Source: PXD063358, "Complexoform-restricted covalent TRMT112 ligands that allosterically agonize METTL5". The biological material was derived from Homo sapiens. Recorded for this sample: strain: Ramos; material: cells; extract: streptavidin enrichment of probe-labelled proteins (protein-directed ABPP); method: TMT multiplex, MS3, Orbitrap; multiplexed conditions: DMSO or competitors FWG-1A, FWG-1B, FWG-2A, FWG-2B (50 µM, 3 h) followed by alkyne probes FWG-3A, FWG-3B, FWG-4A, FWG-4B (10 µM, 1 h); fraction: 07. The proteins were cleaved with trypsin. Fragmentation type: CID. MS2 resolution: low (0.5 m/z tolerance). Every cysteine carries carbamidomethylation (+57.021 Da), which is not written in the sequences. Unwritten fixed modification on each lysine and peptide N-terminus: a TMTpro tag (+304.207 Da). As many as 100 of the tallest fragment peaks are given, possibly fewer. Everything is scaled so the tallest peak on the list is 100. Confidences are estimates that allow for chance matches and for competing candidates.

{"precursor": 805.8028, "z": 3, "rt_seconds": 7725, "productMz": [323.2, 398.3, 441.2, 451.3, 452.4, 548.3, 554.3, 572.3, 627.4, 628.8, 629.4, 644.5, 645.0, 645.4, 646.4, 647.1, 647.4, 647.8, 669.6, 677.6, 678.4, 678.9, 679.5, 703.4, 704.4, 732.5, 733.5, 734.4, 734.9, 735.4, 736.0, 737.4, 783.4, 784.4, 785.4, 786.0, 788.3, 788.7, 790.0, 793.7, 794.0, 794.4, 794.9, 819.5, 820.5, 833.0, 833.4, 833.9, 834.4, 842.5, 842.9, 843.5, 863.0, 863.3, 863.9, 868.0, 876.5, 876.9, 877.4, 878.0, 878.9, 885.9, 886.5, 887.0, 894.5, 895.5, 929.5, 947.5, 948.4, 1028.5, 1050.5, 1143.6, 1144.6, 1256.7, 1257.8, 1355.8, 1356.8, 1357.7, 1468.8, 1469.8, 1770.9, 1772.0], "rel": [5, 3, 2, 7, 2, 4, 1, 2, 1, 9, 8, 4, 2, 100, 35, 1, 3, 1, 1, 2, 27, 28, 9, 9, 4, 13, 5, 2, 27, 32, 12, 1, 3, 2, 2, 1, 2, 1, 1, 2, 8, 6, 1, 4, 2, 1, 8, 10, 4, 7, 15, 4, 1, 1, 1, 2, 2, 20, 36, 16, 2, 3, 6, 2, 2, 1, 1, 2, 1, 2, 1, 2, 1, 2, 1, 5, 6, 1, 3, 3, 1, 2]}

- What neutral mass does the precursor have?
  2414.387 Da, the result of (m/z minus 1.00728) times 3.

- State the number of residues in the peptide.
  17 residues in total.

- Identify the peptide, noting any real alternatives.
  * GLDIPEVDLVIQSSPPK: 99%

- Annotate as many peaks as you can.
  451.3 y1, 548.3 y2, 645.4 y3, 323.2 y3^2+, 732.5 y4, 819.5 y5, 947.5 y6, 703.4 b4, 1256.7 b9, 628.8 b9^2+, 1355.8 b10, 678.9 b10^2+, 1468.8 b11, 735.4 b11^2+, 842.9 b13^2+, 885.9 b14^2+, 833.4 b13-H2O^2+, 877.4 b14-H2O^2+, 452.4 y1 M+1, 646.4 y3 M+1, 704.4 b4 M+1, 733.5 y4 M+1, 820.5 y5 M+1, 948.4 y6 M+1, 1257.8 b9 M+1, 1469.8 b11 M+1

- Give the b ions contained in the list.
  b4, b9, b10, b11, b13 and b14.